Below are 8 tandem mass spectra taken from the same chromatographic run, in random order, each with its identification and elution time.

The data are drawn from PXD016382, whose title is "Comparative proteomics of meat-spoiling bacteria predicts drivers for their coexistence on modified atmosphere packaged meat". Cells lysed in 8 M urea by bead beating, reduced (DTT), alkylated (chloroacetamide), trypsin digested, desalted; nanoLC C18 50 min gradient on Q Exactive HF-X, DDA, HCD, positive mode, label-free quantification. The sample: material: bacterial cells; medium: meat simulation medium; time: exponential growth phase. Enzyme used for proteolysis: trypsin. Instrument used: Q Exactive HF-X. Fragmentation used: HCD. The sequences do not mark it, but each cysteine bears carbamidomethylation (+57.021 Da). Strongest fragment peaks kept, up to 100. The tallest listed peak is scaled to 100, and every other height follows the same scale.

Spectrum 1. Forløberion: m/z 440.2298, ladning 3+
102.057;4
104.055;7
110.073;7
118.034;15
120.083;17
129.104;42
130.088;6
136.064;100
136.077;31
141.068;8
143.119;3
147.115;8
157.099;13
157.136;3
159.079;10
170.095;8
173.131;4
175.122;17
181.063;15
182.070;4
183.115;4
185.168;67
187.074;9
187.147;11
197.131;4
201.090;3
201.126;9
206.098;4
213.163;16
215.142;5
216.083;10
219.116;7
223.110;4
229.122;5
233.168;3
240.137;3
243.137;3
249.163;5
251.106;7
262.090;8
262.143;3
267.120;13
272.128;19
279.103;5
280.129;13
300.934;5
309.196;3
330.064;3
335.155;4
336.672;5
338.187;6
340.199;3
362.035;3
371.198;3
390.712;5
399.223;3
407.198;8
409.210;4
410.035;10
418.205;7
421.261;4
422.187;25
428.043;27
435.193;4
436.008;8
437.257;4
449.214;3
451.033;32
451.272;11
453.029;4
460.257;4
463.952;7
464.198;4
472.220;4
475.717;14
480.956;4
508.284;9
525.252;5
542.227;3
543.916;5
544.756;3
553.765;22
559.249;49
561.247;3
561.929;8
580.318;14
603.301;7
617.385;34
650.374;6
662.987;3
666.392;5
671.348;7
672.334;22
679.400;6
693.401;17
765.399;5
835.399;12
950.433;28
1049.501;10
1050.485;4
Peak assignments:
ion	m/z
y1+ +R	175.122
y2+ +C	335.155
y3+ +S	422.187
y4+ +H	559.249
y4++	280.129
y5+ +L	672.334
y5++	336.672
y6+ +Y	835.399
y6++	418.205
y7+ +D	950.433
y7++	475.717
y8+ +V	1049.501
y8++	525.252
y9++ +G	553.765
y10++ +V	603.301
b2+ +IV	213.163
y4-NH3+	542.227
y9-H2O++	544.756
a2+	185.168
internal-GVD	272.128
internal-LHS	338.187
internal-VGVD	371.198
internal-GVDY	435.193
Imm-H	110.073
Imm-Y	136.077
Proposed sequence: IVGVDYLHSCR, firm
RT: 40.1 min

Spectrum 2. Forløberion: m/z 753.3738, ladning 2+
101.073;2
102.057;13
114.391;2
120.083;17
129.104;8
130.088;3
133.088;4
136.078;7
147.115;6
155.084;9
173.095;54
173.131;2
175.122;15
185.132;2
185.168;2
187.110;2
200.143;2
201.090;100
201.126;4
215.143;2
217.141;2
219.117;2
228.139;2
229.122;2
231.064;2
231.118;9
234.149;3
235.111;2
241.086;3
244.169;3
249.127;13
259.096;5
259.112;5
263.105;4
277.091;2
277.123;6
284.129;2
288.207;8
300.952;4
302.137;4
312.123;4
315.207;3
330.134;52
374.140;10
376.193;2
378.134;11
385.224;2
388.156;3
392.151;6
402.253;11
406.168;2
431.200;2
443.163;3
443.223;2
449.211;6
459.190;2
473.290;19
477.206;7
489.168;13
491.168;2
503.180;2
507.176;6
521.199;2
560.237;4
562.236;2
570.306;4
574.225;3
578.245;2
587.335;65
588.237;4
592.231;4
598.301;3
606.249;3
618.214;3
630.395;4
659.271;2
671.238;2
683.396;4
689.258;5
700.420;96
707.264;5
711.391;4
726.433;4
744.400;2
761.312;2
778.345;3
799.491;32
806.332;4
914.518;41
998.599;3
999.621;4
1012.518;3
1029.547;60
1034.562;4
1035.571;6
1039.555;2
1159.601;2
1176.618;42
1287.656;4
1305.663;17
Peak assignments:
ion	m/z
y1+ +R	175.122
y2+ +L	288.207
y3+ +N	402.253
y4+ +A	473.290
y5+ +N	587.335
y6+ +I	700.420
y7+ +V	799.491
y8+ +D	914.518
y9+ +D	1029.547
y10+ +F	1176.618
y11+ +E	1305.663
b2+ +AE	201.090
b3+ +E	330.134
b4+ +F	477.206
b5+ +D	592.231
b6+ +D	707.264
b7+ +V	806.332
y3-NH3+	385.224
y5-NH3+	570.306
y6-NH3+	683.396
y9-NH3+	1012.518
y10-NH3+	1159.601
y11-H2O+	1287.656
b3-H2O+	312.123
b4-H2O+	459.190
b5-H2O+	574.225
b6-H2O+	689.258
a2+	173.095
a3+	302.137
a4+	449.211
internal-IN-CO	200.143
internal-IN	228.139
internal-DD	231.064
internal-FD-CO	235.111
internal-EE-H2O	241.086
internal-EF-CO	249.127
internal-EE	259.096
internal-EF-H2O	259.112
internal-FD	263.105
internal-EF	277.123
internal-EFD-H2O	374.140
internal-FDD	378.134
internal-EEF-H2O	388.156
internal-EFD	392.151
internal-EEF	406.168
internal-DDVI	443.223
internal-EFDD	507.176
internal-EEFD	521.199
Imm-E	102.057
Imm-F	120.083
Proposed sequence: AEEFDDVINANLR, firm
RT: 50.8 min

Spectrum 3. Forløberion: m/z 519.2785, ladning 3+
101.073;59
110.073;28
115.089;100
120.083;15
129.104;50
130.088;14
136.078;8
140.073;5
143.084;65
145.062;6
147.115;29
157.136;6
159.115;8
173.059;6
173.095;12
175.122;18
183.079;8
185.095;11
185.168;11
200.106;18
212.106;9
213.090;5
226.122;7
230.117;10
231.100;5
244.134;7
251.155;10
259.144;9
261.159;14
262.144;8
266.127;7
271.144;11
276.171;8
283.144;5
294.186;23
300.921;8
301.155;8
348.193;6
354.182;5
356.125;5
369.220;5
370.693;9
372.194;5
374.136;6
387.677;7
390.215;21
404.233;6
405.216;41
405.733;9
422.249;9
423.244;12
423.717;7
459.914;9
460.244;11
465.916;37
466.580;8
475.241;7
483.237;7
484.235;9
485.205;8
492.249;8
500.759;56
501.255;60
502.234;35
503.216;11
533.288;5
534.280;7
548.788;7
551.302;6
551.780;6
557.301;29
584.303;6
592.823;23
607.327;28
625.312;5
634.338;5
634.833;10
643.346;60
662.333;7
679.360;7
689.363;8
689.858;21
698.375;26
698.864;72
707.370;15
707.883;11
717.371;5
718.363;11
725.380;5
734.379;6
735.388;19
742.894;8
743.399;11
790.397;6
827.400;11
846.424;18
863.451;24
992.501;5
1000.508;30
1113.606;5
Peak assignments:
ion	m/z
y1+ +K	147.115
y2+ +F	294.186
y3+ +Q	422.249
y5+ +GQ	607.327
y6+ +Q	735.388
y7+ +Q	863.451
y8+ +H	1000.508
y8++	500.759
y9+ +I	1113.606
y9++	557.301
y10++ +A	592.823
y11++ +T	643.346
y12++ +Q	707.370
y13++ +A	742.894
b2+ +AA	143.084
b3+ +Q	271.144
b4+ +T	372.194
y1-H2O+	129.104
y1-NH3+	130.088
y3-H2O+	404.233
y3-NH3+	405.216
y6-NH3+	718.363
y7-NH3+	846.424
y7-NH3++	423.717
y8-NH3++	492.249
y9-NH3++	548.788
y10-NH3++	584.303
y11-H2O++	634.338
y11-NH3++	634.833
y12-H2O++	698.375
y12-NH3++	698.864
y13-NH3++	734.379
b4-H2O+	354.182
a2+	115.089
internal-TA	173.095
internal-AQ	200.106
internal-QT-H2O	212.106
internal-QT	230.117
internal-IH	251.155
internal-HQ	266.127
internal-AQT-H2O	283.144
internal-AQT	301.155
internal-TAIH	423.244
Imm-Q	101.073
Imm-H	110.073
Imm-F	120.083
y13++ isotope	743.399
Proposed sequence: AAQTAIHQQGQQFK, firm
RT: 26.8 min

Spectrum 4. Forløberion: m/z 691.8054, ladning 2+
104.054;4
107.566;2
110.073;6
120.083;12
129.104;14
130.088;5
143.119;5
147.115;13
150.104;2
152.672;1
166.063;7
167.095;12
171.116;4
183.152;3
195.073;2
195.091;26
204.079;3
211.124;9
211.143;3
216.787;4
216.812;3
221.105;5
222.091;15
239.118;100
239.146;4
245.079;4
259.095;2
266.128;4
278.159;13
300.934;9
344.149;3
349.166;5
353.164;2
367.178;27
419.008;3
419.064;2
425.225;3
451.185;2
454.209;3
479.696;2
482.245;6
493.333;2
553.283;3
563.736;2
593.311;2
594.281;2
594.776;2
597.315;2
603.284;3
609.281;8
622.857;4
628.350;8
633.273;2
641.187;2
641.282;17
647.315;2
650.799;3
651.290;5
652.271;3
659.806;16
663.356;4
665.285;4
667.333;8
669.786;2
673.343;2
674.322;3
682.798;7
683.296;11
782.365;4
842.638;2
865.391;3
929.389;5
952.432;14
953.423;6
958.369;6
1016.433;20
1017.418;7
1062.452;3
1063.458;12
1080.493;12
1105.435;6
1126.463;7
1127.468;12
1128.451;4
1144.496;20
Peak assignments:
ion	m/z
y1+ +K	147.115
y2+ +M	278.159
y3+ +F	425.225
y4+ +G	482.245
y5+ +A	553.283
y6+ +N	667.333
y7+ +D	782.365
y8+ +M(ox)	929.389
y9+ +S	1016.433
y10+ +Q	1144.496
y11++ +H	641.282
b2+ +TH	239.118
b3+ +Q	367.178
b4+ +S	454.209
b8++	451.185
b9+ +G	958.369
b9++	479.696
b10+ +F	1105.435
y1-H2O+	129.104
y1-NH3+	130.088
y9-CH4SO+	952.432
y10-CH4SO+	1080.493
y10-H2O+	1126.463
y10-NH3+	1127.468
y10-H2O++	563.736
y11-CH4SO++	609.281
b2-H2O+	221.105
b3-H2O+	349.166
a2+	211.124
parent-CH4SO++	659.806
parent-H2O++	682.798
parent-NH3++	683.296
internal-HQ	266.128
internal-HQS	353.164
Imm-M	104.054
Imm-H	110.073
Imm-F	120.083
Proposed sequence: THQSM(ox)DNAGFMK, firm
RT: 27.9 min

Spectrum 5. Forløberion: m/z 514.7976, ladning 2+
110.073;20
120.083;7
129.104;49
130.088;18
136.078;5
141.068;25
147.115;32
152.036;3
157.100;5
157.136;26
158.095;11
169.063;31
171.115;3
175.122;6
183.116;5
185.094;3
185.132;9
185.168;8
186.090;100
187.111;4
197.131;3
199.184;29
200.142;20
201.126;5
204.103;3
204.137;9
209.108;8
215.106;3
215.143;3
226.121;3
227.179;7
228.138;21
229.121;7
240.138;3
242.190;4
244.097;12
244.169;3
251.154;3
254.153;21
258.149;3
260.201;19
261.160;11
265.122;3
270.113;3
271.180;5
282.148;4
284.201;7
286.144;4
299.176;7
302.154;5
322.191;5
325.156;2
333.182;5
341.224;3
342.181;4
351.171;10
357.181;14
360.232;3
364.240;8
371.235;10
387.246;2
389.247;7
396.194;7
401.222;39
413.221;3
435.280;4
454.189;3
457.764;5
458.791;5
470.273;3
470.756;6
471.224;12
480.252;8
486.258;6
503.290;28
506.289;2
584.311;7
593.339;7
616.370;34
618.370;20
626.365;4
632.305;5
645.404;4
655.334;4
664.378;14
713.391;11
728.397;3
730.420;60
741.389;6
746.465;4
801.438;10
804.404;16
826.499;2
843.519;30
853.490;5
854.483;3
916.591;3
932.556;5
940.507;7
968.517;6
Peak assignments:
ion	m/z
y1+ +K	147.115
y2+ +L	260.201
y3+ +E	389.247
y4+ +N	503.290
y5+ +I	616.370
y6+ +N	730.420
b2+ +AN	186.090
b3+ +I	299.176
b4+ +N	413.221
y1-H2O+	129.104
y1-NH3+	130.088
y2-H2O+	242.190
y3-H2O+	371.235
y4-NH3+	486.258
y6-NH3+	713.391
y8-H2O++	470.273
b2-NH3+	169.063
b3-NH3+	282.148
b4-NH3+	396.194
a2+	158.095
a3+	271.180
parent-NH3++	506.289
internal-INI	341.224
internal-NIN	342.181
internal-INE	357.181
internal-NINE	471.224
Proposed sequence: ANININELK, firm
RT: 41.6 min

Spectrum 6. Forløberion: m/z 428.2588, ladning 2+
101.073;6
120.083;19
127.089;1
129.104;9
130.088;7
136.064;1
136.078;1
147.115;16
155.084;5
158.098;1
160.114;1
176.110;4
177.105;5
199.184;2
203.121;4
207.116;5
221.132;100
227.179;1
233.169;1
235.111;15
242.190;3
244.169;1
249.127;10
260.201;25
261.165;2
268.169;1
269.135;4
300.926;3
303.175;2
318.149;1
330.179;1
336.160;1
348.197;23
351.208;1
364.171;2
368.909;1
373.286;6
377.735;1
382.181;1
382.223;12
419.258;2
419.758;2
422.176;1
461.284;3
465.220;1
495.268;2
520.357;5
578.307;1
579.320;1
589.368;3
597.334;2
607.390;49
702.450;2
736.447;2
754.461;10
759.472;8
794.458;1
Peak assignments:
ion	m/z
y1+ +K	147.115
y2+ +I	260.201
y3+ +I	373.286
y4+ +F	520.357
y5+ +S	607.390
y6+ +F	754.461
y6++	377.735
b2+ +TF	249.127
b3+ +S	336.160
y1-H2O+	129.104
y1-NH3+	130.088
y2-H2O+	242.190
y6-H2O+	736.447
b3-H2O+	318.149
b4-H2O+	465.220
b5-H2O+	578.307
a2+	221.132
parent-H2O++	419.258
internal-II-CO	199.184
internal-FS-CO	207.116
internal-II	227.179
internal-FI-CO	233.169
internal-FS	235.111
internal-FI	261.165
internal-SFI	348.197
internal-FSF-H2O	364.171
internal-FSF	382.181
internal-SFII	461.284
internal-FSFI	495.268
Imm-F	120.083
Proposed sequence: TFSFIIK, firm
RT: 53.4 min

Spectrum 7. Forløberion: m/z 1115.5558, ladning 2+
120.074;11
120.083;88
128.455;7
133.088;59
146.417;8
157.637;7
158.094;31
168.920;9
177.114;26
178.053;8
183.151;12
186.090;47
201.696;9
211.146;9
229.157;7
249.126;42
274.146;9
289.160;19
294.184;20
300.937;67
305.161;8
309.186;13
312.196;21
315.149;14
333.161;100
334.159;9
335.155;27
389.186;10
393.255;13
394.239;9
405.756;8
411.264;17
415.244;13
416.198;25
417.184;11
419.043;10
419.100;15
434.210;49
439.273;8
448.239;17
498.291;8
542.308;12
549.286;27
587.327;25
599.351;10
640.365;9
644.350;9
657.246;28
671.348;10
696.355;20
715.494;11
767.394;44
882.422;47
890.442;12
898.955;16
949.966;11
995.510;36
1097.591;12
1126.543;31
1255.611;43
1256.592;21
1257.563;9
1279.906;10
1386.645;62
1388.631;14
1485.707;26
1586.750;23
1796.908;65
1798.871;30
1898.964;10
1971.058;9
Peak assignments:
ion	m/z
y2+ +CR	335.155
y3+ +I	448.239
y4+ +T	549.286
y5+ +F	696.355
y6+ +A	767.394
y7+ +D	882.422
y8+ +I	995.510
y9+ +M	1126.543
y10+ +E	1255.611
y11+ +M	1386.645
y12+ +V	1485.707
y13+ +T	1586.750
y15+ +PL	1796.908
y15++	898.955
b2+ +NA	186.090
b3+ +F	333.161
b4+ +T	434.210
b6+ +PL	644.350
y15-NH3++	890.442
b3-H2O+	315.149
b4-H2O+	416.198
b4-NH3+	417.184
a2+	158.094
a3+	305.161
internal-PL-CO	183.151
internal-PL	211.146
internal-FT	249.126
internal-TPL-H2O	294.184
internal-TPL	312.196
internal-PLTV	411.264
internal-PLTVM	542.308
internal-PLTVME	671.348
Imm-F	120.083
Proposed sequence: NAFTPLTVMEMIDAFTICR, firm
RT: 69.4 min

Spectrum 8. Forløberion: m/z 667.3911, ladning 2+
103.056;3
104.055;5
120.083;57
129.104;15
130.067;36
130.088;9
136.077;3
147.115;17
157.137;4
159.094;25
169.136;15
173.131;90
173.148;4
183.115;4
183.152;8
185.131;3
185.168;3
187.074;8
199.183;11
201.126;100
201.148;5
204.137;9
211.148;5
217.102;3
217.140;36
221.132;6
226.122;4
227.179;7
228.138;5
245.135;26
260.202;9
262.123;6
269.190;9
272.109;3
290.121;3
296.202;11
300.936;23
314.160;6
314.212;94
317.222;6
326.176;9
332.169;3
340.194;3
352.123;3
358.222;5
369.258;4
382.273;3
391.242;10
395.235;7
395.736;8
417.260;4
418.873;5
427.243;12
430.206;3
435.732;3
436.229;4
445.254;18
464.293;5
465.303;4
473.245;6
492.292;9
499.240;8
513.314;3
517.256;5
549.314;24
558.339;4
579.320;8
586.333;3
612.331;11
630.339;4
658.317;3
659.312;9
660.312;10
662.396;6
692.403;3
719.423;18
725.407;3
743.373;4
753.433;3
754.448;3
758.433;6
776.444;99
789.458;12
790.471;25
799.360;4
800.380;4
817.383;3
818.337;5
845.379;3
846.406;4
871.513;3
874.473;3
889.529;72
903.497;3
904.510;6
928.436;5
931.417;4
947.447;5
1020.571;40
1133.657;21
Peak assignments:
ion	m/z
y1+ +K	147.115
y2+ +L	260.202
y3+ +M	391.242
y4+ +T	492.292
y5+ +G	549.314
y6+ +I	662.396
y7+ +G	719.423
y8+ +G	776.444
y9+ +L	889.529
y10+ +M	1020.571
y11+ +L	1133.657
b2+ +SI	201.126
b3+ +L	314.212
b4+ +M	445.254
b5+ +L	558.339
y1-H2O+	129.104
y1-NH3+	130.088
y8-H2O+	758.433
y9-H2O+	871.513
b2-H2O+	183.115
b3-H2O+	296.202
b4-H2O+	427.243
a2+	173.131
a4+	417.260
internal-IL-CO	199.183
internal-LM-CO	217.140
internal-IL	227.179
internal-LGG	228.138
internal-LM	245.135
internal-GTM-H2O	272.109
internal-GTM	290.121
internal-ILM	358.222
Imm-M	104.055
Proposed sequence: SILMLGGIGTMLK, firm
Apparently also in the isolation window: DKGETGAWTFNPIDFLGK (3+), giving y2+ 204.137, y3+ 317.222, y4+ 464.293, y5+ 579.320, b7+ 659.312, y6+ 692.403, y7+ 789.458
RT: 63.0 min